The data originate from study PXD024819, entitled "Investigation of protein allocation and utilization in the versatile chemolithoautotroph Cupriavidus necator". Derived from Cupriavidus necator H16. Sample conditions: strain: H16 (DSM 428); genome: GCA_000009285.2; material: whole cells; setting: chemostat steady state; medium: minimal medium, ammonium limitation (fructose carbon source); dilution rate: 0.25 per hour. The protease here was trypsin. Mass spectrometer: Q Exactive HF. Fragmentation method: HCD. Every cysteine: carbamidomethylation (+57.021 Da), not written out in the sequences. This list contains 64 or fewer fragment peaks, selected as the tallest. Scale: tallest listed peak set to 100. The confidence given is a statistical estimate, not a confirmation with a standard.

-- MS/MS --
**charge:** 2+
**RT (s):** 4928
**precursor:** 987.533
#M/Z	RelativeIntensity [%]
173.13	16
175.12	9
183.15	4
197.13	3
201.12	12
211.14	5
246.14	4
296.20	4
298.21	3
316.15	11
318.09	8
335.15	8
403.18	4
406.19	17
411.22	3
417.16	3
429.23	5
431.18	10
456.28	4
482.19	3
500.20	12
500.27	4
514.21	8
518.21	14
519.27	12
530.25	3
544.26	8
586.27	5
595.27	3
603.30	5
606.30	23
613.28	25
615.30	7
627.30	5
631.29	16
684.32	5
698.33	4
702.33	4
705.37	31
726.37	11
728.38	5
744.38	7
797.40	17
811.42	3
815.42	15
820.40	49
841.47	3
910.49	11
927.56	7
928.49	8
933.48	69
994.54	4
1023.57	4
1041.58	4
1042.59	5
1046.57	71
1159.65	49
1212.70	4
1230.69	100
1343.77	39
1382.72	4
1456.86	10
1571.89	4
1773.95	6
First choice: TVDSDLIALLLDVSIACR (confidence 99%)
Elemental formula: C85H148N22O29S | Calculated monoisotopic mass: 1973.0503 Da | Share of listed intensity explained: 86% | Cleavages seen: 16 of 17 | Observed mass: 1973.051 Da
Fragment matches: 173.13 a2, 175.12 y1, 201.12 b2, 298.21 internal LIA, 316.15 b3, 318.09 internal DSD, 335.15 y2, 403.18 b4, 406.19 y3, 417.16 internal VDSD, 429.23 internal SDLI, 431.18 internal DSDL, 500.20 b5-H2O, 518.21 b5, 519.27 y4, 603.30 a6, 606.30 y5, 613.28 b6-H2O, 631.29 b6, 705.37 y6, 726.37 b7-H2O, 744.38 b7, 797.40 b8-H2O, 815.42 b8, 820.40 y7, 910.49 b9-H2O, 928.49 b9, 933.48 y8, 1023.57 b10-H2O, 1041.58 b10, 1042.59 b10 M+1, 1046.57 y9, 1159.65 y10, 1230.69 y11, 1343.77 y12, 1456.86 y13, 1571.89 y14, 1773.95 y16